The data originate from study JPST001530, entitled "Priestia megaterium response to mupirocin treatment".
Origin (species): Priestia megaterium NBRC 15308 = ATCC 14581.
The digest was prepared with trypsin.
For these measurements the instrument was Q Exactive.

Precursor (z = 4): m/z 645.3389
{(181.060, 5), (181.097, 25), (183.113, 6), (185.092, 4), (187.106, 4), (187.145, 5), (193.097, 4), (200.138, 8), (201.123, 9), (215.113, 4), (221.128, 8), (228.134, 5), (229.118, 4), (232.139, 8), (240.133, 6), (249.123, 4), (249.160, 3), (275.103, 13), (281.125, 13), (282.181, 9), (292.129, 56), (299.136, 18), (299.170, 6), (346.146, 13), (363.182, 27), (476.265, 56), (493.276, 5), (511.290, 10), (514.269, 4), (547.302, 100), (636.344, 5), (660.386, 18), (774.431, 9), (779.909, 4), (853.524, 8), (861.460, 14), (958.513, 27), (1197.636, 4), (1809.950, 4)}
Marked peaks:
  232.139 y2+
  363.182 y3+
  476.265 y4+
  547.302 y5+
  660.386 y6+
  774.431 y7+
  861.460 y8+
  958.513 y9+
  292.129 b2+
  215.113 y2-NH3+
  275.103 b2-NH3+
  185.092 internal-PS
  200.138 internal-QV-CO
  201.123 internal-VE-CO
  221.128 internal-TF-CO
  228.134 internal-QV
  229.118 internal-VE
  249.123 internal-TF
  281.125 internal-PSN-H2O
  282.181 internal-PAL
  299.136 internal-PSN
  299.170 internal-NLA
  511.290 internal-PALGTA
Candidate: YQVDTFVEKPALGTAPSNLAIMGR
Match probability: 0.90
Molecular formula: C115H184N30O35S; Calculated mass: 2577.3261 Da; Mass error: +0.1 ppm; Bond coverage: 9 of 23; Observed mass: 2577.326 Da